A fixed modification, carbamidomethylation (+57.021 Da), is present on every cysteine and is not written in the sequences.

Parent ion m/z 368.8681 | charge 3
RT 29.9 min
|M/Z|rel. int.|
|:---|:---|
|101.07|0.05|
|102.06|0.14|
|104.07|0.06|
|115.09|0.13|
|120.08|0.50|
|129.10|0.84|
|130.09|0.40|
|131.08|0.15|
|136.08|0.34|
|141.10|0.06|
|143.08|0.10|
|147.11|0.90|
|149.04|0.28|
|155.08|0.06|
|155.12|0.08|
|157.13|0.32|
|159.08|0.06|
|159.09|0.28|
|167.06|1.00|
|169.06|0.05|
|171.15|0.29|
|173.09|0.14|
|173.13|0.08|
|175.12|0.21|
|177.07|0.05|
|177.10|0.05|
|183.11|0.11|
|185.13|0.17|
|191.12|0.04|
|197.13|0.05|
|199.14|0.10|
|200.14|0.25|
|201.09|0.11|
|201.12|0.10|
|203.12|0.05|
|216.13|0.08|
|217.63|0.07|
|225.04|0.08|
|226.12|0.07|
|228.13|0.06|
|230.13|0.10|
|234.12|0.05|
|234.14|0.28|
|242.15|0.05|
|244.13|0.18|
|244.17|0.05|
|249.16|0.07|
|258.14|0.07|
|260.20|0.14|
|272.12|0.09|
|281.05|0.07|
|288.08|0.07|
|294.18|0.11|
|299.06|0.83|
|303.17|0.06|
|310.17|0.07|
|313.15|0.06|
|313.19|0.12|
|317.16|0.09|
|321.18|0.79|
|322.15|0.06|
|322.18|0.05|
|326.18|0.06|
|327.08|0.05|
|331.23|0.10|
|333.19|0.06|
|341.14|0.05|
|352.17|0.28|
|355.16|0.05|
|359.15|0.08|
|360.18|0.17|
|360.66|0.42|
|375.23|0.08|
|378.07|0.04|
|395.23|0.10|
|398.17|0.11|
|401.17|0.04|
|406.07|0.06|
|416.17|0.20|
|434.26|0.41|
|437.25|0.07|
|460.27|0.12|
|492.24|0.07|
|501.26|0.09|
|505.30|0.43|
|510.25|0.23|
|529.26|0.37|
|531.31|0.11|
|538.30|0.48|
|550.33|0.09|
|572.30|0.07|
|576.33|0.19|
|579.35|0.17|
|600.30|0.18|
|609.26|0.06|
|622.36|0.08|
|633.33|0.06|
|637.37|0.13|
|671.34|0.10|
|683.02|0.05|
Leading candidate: KDDGLAAISSK
Confidence: 0.99
Modified residues: none
Error: +0.2 ppm
Matched intensity: 37%
Backbone bonds with an ion: 9 of 10
Protein: Uncharacterized protein (AXG93_2508s1210, A0A176WDG1)
Residues: 8-18
Species: Marchantia polymorpha
Observed mass: 1103.582 Da
Order not fixed by the main ion series: K1-D2
Annotation: [(147.11, "y1"), (129.10, "y1-H2O"), (321.18, "y3"), (505.30, "y5"), (434.26, "y4"), (130.09, "y1-NH3"), (529.26, "b5"), (234.14, "y2"), (416.17, "b4"), (576.33, "y6"), (244.13, "b2"), (600.30, "b6"), (313.19, "int. GLAA"), (398.17, "b4-H2O"), (671.34, "b7"), (501.26, "a5"), (359.15, "b3"), (216.13, "a2"), (288.08, "int. DDG"), (226.12, "b2-H2O"), (572.30, "a6"), (217.63, "y4 2+"), (303.17, "y3-H2O"), (341.14, "b3-H2O"), (242.15, "int. GLA"), (401.17, "int. DDGL")]

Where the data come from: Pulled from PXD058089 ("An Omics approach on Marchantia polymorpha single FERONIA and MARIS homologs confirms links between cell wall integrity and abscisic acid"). Taxonomy: Marchantia polymorpha. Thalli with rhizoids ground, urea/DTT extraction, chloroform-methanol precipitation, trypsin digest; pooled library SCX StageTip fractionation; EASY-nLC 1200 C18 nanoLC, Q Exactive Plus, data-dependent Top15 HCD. Experimental condition: run type: fraction series; material: thallus with rhizoids; pooled conditions: Tak-1, Tak-2, Mpfer-1, Mpmri-1; extract: strong cation exchange fractionation; fraction: SCX fraction 6. Proteins were digested with trypsin. Instrument: Q Exactive Plus, HCD.